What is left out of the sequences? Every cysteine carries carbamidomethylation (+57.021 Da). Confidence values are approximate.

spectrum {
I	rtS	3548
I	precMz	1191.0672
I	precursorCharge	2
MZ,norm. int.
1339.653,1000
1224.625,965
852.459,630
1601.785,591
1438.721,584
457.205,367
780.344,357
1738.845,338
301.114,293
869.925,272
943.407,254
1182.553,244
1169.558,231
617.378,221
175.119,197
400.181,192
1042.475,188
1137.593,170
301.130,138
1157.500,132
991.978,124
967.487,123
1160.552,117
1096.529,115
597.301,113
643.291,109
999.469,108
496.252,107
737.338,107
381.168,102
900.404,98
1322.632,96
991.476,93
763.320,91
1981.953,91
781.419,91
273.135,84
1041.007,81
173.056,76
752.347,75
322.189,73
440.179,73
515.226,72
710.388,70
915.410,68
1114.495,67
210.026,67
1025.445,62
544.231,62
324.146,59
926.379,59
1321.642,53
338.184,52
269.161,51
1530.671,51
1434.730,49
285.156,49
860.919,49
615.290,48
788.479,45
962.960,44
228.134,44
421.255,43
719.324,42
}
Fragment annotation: no assignments
Interpretation: none found
Measured neutral mass: 2380.120 Da

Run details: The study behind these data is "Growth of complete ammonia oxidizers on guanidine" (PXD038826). The biological source of the sample is Candidatus Nitrospira inopinata. The sample was digested using trypsin. The instrument was Q Exactive HF, and the fragmentation method was HCD.